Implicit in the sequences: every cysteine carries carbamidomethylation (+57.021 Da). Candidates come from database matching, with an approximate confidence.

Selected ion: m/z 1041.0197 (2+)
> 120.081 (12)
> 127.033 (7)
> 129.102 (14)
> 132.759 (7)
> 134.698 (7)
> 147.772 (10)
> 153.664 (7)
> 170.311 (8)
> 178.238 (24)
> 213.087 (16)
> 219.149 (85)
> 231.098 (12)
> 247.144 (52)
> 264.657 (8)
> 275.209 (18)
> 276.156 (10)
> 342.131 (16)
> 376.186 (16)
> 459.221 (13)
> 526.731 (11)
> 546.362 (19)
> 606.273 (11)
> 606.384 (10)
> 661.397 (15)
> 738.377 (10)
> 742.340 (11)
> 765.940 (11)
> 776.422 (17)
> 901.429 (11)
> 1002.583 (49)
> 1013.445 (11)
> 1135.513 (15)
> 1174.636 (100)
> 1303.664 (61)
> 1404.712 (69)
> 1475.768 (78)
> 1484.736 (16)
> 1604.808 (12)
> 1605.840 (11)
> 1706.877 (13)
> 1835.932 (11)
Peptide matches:
- FVETEATEGDILDDTAVKK (99%)
Elemental formula: C90H145N21O35
Calculated monoisotopic mass: 2080.0212 Da
Explained intensity: 74%
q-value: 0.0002
Protein: Beta-catenin-like protein 1 (LOC113492728, A0A7E5VD00)
Position in protein: 71-89
Protein's organism: Trichoplusia ni
Measured neutral mass: 2080.025 Da
Peak assignments: 275.21 -> y2; 546.36 -> y5; 661.40 -> y6; 776.42 -> y7; 1002.58 -> y9; 1174.64 -> y11; 1303.66 -> y12; 1404.71 -> y13; 1475.77 -> y14; 738.38 -> y14++; 1604.81 -> y15; 247.14 -> b2; 376.19 -> b3; 606.27 -> b5; 129.10 -> y1-H2O; 459.22 -> b4-H2O; 219.15 -> a2; 213.09 -> ET-H2O internal; 231.10 -> ET internal; 120.08 -> Imm-F

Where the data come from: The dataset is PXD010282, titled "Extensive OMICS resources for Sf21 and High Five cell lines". The study's record names Spodoptera frugiperda and Trichoplusia ni. Conditions of this sample: strain: High Five; material: cells; extract: tryptic peptides, high pH reversed-phase prefractionated; method: MaxQuant Andromeda peak list, HCD FTMS. Peptides were produced with trypsin as the protease. The peak lists were processed by MaxQuant, which moves fragments of known charge to their 1+ m/z.